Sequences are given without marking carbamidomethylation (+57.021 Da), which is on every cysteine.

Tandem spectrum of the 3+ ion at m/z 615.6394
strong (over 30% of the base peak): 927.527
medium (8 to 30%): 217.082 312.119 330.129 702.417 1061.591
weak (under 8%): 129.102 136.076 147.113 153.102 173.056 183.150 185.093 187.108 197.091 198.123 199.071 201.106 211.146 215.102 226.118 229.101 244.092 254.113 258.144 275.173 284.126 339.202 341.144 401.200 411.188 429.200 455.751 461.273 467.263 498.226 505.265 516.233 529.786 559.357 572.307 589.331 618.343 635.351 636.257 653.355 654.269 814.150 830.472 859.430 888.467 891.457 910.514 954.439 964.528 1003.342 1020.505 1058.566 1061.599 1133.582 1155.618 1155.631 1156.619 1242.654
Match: (ac)-ATDVSSSPMPQLQSVQK (99%)
Modifications: acetylation on the N-terminus; Elemental formula: C77H129N21O29S; Theoretical neutral mass: 1843.8986 Da; Mass error: -1.2 ppm; Bond coverage: 14 of 16; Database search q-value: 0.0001; Protein match: Lipid storage droplets surface-binding protein 2 isoform X1 (LOC113493424, A0A7E5VFY4); Position in protein: 2-18; Taxon: Trichoplusia ni
Annotation: 129.102 y1-H2O; 147.113 y1; 185.093 int. SP; 187.108 a2; 197.091 b2-H2O; 198.123 int. PQ-CO; 199.071 int. TD-H2O; 201.106 int. PM-CO; 215.102 b2; 217.082 int. TD; 226.118 int. PQ; 229.101 int. PM; 258.144 y2-NH3; 275.173 y2; 312.119 b3-H2O; 330.129 b3; 339.202 int. PQL; 401.200 a4; 411.188 b4-H2O; 429.200 b4; 455.751 y8-NH3^2; 461.273 y4; 467.263 int. PQLQ; 498.226 b5-H2O; 516.233 b5; 529.786 y9^2; 572.307 y5-NH3; 589.331 y5; 702.417 y6; 830.472 y7; 927.527 y8; 1058.566 y9; 1155.618 y10; 1156.619 y10 iso1; 1242.654 y11

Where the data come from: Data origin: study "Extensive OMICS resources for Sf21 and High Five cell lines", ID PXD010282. The study covers Spodoptera frugiperda and Trichoplusia ni. Proteolytic enzyme: trypsin. Where isotope peaks gave a fragment's charge, it was converted to its singly charged m/z.